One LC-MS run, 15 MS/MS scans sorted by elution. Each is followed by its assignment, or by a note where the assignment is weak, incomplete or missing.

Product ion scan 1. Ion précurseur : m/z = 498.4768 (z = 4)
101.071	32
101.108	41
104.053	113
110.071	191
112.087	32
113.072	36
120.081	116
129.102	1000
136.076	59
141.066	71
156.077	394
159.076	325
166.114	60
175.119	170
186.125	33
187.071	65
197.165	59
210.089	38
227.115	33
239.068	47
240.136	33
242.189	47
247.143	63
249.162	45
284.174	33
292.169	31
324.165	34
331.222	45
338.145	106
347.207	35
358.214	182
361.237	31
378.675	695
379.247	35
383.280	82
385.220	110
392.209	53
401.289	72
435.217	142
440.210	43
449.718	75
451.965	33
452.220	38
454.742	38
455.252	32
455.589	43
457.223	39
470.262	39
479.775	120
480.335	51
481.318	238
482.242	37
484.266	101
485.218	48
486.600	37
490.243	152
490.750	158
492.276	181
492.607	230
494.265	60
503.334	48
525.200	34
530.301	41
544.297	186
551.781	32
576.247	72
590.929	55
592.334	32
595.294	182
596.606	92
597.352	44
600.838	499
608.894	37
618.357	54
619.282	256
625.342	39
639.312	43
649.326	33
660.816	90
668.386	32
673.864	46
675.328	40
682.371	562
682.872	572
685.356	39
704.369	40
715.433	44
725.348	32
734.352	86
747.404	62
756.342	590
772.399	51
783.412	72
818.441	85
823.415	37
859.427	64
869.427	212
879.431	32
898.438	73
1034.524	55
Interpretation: unidentified
Several fragments fit a peptide of similar m/z: KIHEWER (2+, m/z 499.26): y1 175.119, b2 242.189, b3 379.247, y3 490.243, y4 619.282, y5 756.342, b6 823.415, y6 869.427

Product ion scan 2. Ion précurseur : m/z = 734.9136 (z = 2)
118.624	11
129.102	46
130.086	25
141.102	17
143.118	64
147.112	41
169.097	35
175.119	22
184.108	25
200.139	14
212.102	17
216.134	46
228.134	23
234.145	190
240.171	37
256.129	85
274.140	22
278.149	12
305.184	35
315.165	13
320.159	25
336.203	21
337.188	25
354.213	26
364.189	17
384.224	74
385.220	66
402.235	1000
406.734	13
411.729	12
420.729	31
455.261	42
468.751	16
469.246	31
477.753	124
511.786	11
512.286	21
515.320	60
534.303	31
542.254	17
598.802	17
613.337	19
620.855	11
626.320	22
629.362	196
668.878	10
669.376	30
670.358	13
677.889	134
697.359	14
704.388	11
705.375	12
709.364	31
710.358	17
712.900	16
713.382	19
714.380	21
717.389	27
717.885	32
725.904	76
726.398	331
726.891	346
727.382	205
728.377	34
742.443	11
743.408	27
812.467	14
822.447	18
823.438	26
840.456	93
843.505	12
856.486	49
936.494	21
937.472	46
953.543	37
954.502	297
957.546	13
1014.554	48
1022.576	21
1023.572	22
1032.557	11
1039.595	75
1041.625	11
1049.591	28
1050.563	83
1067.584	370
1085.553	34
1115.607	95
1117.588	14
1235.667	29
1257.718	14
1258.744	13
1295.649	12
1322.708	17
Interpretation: unassigned

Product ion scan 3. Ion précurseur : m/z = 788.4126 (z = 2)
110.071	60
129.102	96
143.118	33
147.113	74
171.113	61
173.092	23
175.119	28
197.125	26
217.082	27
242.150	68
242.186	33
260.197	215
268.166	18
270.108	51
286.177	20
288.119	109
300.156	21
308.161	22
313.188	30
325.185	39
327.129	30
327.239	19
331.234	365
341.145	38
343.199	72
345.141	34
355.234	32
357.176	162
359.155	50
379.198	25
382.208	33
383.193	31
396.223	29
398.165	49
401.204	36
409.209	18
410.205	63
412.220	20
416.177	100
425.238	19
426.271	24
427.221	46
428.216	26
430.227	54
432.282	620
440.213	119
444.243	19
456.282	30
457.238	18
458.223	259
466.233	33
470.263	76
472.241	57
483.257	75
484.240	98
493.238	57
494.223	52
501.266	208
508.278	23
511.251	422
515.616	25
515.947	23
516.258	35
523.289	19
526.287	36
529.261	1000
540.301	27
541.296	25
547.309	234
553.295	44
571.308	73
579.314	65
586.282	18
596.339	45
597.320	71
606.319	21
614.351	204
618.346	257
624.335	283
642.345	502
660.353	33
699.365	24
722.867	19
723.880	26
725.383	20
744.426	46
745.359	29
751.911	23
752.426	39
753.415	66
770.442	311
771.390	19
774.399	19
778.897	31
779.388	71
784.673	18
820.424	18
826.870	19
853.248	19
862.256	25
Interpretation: no peptide assigned

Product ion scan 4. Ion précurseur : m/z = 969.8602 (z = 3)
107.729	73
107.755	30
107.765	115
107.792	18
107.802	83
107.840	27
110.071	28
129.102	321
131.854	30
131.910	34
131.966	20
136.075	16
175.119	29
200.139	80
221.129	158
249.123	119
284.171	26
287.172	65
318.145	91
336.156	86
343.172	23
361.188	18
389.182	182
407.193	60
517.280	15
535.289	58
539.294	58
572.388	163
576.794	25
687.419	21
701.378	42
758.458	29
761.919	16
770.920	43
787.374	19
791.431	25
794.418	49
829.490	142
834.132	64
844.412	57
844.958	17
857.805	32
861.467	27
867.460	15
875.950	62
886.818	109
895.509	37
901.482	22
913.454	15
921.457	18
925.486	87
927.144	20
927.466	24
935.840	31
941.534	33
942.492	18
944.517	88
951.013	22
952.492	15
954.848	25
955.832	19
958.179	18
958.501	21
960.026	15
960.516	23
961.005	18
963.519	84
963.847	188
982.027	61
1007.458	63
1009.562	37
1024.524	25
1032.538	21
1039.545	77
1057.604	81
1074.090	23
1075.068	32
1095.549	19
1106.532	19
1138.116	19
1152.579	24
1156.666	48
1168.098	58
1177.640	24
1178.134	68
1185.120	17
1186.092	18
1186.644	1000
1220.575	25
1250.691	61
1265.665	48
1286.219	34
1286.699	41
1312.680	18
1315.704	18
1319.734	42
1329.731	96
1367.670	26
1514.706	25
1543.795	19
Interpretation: none found
Several fragments fit a peptide of similar m/z: TFSAKPQEVERKWYVIDAADKVLGR (3+, m/z 969.53): y1 175.119, b2 249.123, b3 336.156, b4 407.193, b5 535.289, y5 572.388, y6 687.419, y8 829.490, y9 944.517, y10 1057.604, y11 1156.666, y12 1319.734

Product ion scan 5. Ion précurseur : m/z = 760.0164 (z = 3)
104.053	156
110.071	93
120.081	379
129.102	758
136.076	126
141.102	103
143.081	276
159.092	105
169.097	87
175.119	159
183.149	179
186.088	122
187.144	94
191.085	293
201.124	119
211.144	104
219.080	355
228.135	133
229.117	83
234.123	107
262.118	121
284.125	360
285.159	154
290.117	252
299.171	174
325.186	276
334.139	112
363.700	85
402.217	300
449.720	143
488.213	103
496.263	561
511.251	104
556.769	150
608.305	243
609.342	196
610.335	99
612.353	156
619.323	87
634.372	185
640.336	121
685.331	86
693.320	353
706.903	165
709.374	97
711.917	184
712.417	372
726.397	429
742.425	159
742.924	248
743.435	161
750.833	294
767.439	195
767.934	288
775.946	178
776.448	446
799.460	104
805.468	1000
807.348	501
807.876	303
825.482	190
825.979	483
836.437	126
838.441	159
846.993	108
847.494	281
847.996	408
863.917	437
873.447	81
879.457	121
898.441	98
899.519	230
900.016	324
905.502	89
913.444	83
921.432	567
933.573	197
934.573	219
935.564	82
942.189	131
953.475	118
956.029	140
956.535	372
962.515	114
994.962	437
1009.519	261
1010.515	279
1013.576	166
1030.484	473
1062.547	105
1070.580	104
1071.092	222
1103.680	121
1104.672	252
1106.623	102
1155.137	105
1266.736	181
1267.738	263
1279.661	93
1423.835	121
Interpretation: SMAFDIIDASDVDSYTDRTR, probability 90%
PTMs: none | Molecular formula: C95H148N26O37S
Peak identities:
- y1, 175.119
- y7, 898.441
- y7(2+), 449.720
- y9(2+), 556.769
- y12(2+), 693.320
- y13(2+), 750.833
- y15(2+), 863.917
- y16(2+), 921.432
- y17(2+), 994.962
- y18(2+), 1030.484
- b2, 219.080
- b3, 290.117
- a2, 191.085
- internal AFD, 334.139
- Imm-M, 104.053
- Imm-F, 120.081
- Imm-Y, 136.076

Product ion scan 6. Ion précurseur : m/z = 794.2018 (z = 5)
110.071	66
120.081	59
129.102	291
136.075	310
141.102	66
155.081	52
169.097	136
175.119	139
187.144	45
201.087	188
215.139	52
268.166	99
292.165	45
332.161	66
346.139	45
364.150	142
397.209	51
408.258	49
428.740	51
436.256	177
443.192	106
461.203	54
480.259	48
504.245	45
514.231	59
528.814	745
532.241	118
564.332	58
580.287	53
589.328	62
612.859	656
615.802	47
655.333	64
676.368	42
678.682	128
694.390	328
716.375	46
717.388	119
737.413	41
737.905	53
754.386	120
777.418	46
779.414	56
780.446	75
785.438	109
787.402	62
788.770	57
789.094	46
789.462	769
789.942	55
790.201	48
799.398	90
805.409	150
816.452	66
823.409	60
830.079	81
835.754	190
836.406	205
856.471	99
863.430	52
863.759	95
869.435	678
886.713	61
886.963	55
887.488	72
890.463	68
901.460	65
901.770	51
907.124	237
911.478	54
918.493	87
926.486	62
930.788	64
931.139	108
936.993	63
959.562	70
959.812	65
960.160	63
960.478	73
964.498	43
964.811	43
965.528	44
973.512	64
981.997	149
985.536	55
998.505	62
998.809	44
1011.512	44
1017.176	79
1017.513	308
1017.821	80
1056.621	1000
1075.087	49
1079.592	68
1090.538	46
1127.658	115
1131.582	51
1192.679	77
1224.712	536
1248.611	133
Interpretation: KYPTVSEIGDSAITEDNLAGFLHEYMYRHGQLRR, probability 99%
PTMs: none | Molecular formula: C175H268N50O54S
Peak identities:
- y1, 175.119
- y12(2+), 823.409
- y15(2+), 981.997
- y16(2+), 1017.513
- y16(3+), 678.682
- y17(3+), 716.375
- y18(3+), 754.386
- y20(3+), 835.754
- y21(3+), 869.435
- y22(3+), 907.124
- y24(3+), 959.812
- b2, 292.165
- b5, 589.328
- b6, 676.368
- b7, 805.409
- b8, 918.493
- b10, 1090.538
- b12, 1248.611
- b24(3+), 863.430
- b7-H2O, 787.402
- b8-NH3, 901.460
- b11-H2O(2+), 580.287
- b12-H2O(2+), 615.802
- a7, 777.418
- Imm-H, 110.071
- Imm-F, 120.081
- Imm-Y, 136.075
- b24(3+) M+1, 863.759
Further peaks fit a co-eluting peptide: EAYPAPGIPVIFSAR (2+, m/z 794.44): b2 201.087, b3 364.150, b4 461.203, y4 480.259, b5 532.241, y7 789.462, b8 799.398, y9 959.562, y10 1056.621, y11 1127.658, y12 1224.712

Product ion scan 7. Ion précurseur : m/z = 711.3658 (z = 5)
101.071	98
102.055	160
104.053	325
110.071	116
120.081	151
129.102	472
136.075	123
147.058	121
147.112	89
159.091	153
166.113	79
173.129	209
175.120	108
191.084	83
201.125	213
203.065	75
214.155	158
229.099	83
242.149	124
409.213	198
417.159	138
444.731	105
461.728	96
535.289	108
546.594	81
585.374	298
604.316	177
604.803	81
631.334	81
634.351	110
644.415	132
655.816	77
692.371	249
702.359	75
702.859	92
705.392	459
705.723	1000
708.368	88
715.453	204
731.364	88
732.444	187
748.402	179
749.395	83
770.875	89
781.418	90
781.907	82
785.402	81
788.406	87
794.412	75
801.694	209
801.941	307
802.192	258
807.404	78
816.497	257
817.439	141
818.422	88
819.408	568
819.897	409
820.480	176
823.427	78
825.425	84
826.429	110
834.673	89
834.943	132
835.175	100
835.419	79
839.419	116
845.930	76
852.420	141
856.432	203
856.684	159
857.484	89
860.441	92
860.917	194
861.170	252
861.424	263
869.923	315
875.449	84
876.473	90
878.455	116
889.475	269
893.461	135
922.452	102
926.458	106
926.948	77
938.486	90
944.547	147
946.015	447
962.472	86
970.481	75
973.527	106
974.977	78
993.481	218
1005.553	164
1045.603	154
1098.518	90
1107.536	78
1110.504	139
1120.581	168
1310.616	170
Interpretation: unknown

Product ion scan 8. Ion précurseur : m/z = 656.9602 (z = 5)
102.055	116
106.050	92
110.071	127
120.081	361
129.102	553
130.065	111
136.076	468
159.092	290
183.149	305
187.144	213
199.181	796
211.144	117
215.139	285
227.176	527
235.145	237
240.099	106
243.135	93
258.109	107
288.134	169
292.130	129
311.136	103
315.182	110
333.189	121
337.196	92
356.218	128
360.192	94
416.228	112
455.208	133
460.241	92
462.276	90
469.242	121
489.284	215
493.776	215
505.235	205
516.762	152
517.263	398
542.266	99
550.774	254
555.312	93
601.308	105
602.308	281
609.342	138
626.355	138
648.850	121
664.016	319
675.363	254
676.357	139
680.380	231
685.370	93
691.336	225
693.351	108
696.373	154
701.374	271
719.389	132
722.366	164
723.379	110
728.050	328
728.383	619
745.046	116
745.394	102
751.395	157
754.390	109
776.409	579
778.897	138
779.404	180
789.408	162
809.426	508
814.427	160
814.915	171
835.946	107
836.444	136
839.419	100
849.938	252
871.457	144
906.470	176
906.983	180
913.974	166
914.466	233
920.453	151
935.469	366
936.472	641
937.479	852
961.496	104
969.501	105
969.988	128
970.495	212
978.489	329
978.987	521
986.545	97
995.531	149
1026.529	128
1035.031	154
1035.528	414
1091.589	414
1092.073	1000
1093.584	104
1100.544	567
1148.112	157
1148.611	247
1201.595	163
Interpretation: LLEQAALSCPVKHSLHPDIEIPITWKWVG, probability 90%
PTMs: none | Molecular formula: C153H238N38O40S
Peak identities:
- y4, 489.284
- y5, 675.363
- y6, 776.409
- y8, 986.545
- y8(2+), 493.776
- y18(3+), 719.389
- b2, 227.176
- b3, 356.218
- b5, 555.312
- b6, 626.355
- b10, 1026.529
- b20(3+), 728.050
- b21(2+), 1148.112
- b18-H2O(2+), 961.496
- a2, 199.181
- internal TWK, 416.228
- internal TWKW, 602.308
- Imm-E, 102.055
- Imm-H, 110.071
- Imm-W, 159.092
- b20(3+) M+1, 728.383
- b21(2+) M+1, 1148.611

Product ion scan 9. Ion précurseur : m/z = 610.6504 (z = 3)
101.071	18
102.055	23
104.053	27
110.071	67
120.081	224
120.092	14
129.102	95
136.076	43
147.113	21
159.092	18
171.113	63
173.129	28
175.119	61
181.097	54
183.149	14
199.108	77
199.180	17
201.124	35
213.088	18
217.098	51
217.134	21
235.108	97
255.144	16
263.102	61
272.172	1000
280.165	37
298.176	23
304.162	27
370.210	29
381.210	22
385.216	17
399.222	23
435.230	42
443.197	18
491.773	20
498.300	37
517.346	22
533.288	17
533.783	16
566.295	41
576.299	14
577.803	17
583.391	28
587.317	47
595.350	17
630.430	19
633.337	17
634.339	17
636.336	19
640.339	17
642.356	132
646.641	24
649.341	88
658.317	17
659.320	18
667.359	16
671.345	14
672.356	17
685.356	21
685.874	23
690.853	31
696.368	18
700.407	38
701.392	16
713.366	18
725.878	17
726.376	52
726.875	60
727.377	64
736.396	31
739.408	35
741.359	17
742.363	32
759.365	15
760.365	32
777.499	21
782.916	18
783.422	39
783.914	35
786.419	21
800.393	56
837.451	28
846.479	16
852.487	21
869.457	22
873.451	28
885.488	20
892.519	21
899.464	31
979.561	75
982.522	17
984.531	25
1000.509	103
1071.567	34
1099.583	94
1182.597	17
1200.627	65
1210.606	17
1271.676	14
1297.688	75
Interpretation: no peptide assigned

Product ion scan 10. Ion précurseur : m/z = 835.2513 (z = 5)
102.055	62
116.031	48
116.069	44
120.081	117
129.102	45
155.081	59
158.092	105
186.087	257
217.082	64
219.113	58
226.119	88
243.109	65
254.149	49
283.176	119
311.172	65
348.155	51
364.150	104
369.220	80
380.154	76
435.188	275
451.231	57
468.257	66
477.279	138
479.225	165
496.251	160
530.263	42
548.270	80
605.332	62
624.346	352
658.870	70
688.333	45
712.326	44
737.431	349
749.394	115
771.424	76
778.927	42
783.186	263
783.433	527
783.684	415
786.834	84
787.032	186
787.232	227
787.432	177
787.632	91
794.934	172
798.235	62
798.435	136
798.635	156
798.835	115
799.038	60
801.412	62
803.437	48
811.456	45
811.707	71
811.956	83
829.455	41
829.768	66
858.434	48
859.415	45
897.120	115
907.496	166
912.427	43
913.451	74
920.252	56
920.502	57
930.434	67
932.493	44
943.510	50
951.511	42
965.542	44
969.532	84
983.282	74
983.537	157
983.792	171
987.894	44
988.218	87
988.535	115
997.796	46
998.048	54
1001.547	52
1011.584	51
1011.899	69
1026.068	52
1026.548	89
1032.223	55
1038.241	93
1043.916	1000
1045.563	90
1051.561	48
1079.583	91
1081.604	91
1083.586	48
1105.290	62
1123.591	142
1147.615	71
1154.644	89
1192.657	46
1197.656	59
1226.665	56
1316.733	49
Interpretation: NAGPGVSEFAIPAGTSAVRLTYKAPQPDAIINEVIFSSRK, probability 90%
PTMs: none | Molecular formula: C187H299N51O57
Peak identities:
- y4, 477.279
- y5, 624.346
- y6, 737.431
- y6(2+), 369.220
- y8, 965.542
- y9, 1079.583
- y10, 1192.657
- y14(2+), 794.934
- y16(2+), 907.496
- y16(3+), 605.332
- y29(3+), 1043.916
- y30(3+), 1081.604
- y31(3+), 1105.290
- y37(5+), 786.834
- y38(5+), 798.235
- b2, 186.087
- b3, 243.109
- b6, 496.251
- b8, 712.326
- b10, 930.434
- y1-H2O, 129.102
- y18-H2O(2+), 998.048
- b5-NH3, 380.154
- b6-NH3, 479.225
- b10-H2O, 912.427
- a2, 158.092
- a6, 468.257
- internal AGP, 226.119
- internal PGV, 254.149
- internal GPGV, 311.172
- internal EFA, 348.155
- internal SEF, 364.150
- internal SEFA, 435.188
- Imm-E, 102.055
- Imm-F, 120.081
- y37(5+) M+1, 787.032
- y37(5+) M+2, 787.232
- y37(5+) M+3, 787.432
- y38(5+) M+1, 798.435
- y38(5+) M+2, 798.635
- y38(5+) M+3, 798.835

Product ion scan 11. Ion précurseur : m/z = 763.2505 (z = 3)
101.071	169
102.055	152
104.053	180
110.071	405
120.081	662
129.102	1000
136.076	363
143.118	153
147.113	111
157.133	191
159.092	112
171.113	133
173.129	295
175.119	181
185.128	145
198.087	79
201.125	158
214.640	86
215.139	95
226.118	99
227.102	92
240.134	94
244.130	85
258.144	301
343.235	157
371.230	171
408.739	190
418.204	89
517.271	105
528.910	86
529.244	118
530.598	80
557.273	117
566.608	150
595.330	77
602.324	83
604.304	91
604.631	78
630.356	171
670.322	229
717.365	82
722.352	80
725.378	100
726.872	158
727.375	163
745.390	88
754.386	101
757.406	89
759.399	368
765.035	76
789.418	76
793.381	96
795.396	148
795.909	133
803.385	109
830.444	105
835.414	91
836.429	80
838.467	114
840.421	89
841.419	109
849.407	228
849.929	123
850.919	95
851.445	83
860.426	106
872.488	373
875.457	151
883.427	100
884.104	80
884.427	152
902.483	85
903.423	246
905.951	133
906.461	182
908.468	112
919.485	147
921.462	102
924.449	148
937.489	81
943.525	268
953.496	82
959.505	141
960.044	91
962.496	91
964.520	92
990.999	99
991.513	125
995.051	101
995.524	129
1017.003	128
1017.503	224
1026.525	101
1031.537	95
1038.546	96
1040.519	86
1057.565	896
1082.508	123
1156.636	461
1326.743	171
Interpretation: not identified
Several fragments fit a peptide of similar m/z: SLGLVNAIELVENR (2+, m/z 763.94): y1 175.119, b2 201.125, b3 258.144, b4 371.230, y3 418.204, y4 517.271, y5 630.356, y6 759.399, y7 872.488, y8 943.525, y9 1057.565, y10 1156.636, y12 1326.743

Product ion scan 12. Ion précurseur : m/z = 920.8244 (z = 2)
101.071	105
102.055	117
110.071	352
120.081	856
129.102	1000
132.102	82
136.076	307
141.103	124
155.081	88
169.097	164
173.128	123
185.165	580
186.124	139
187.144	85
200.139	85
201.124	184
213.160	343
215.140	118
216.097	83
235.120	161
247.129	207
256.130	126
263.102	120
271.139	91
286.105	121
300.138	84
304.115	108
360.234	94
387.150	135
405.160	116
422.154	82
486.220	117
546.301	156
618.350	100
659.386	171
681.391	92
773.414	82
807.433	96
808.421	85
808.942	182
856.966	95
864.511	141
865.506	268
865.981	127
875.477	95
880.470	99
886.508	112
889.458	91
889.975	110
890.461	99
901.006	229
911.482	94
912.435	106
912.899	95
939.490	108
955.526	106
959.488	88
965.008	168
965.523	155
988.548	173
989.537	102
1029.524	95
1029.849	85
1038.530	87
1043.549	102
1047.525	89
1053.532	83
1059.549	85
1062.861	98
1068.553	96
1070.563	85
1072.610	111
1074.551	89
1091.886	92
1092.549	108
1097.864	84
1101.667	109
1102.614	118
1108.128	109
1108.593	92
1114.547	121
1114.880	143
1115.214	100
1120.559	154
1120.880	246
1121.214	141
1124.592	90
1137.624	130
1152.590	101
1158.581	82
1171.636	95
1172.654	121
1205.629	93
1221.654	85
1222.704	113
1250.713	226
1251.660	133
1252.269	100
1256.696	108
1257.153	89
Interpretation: none found

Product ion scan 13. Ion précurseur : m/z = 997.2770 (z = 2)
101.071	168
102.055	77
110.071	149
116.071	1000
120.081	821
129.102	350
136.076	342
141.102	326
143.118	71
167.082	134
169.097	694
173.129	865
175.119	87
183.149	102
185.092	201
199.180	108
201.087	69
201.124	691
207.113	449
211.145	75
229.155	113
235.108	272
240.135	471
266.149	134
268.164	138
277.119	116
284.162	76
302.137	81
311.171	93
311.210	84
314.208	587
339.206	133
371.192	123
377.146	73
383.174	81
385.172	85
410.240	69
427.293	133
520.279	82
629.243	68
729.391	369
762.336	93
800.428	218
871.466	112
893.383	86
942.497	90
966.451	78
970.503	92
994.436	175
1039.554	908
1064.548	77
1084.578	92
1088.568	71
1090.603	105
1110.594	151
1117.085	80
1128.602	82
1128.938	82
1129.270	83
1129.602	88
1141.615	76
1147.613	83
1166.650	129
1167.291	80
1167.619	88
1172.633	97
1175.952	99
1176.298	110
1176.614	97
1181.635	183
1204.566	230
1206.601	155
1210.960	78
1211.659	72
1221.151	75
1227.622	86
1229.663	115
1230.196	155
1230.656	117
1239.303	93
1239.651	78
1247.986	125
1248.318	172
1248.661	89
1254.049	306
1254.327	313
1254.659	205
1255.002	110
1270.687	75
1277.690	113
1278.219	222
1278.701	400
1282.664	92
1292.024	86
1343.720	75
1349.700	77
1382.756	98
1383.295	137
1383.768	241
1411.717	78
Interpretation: unidentified

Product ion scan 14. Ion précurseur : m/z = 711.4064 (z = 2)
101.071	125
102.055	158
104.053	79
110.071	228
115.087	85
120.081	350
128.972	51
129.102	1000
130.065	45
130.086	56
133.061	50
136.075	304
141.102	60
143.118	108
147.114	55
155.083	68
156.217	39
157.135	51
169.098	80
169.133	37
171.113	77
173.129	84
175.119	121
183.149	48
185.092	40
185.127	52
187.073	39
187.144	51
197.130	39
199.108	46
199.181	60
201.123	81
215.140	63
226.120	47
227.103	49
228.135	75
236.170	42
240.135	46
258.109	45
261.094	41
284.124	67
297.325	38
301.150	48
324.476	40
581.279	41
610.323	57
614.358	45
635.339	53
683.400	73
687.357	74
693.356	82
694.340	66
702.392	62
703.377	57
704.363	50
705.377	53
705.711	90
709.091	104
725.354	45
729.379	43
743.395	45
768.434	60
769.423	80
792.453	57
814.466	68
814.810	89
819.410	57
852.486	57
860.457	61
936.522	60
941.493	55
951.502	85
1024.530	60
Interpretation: no reliable match

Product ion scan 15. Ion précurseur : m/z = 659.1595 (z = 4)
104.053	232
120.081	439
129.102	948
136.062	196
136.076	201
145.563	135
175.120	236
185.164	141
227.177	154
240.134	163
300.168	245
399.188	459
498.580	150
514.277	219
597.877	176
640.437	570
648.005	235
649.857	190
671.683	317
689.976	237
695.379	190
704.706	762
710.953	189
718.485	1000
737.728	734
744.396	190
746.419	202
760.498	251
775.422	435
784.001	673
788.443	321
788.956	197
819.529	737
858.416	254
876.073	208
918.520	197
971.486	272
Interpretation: EKPTQSVLIAMGVGLLIGLLIRRR, probability 90%
PTMs: none | Molecular formula: C118H213N35O30S
Peak identities:
- y1, 175.120
- y11(2+), 640.437
- y12(2+), 689.976
- y13(2+), 718.485
- y14(2+), 784.001
- y15(2+), 819.529
- y16(2+), 876.073
- b2-H2O, 240.134
- Imm-M, 104.053

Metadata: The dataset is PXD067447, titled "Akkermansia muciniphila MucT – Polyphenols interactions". Origin (species): Akkermansia muciniphila ATCC BAA-835. Recorded for this sample: strain: MucT (ATCC BAA-835); material: cells; medium: basal medium; treatment: vehicle control; time: 21 h. Digestion: trypsin. How were the spectra acquired? On Orbitrap Exploris 480, using HCD.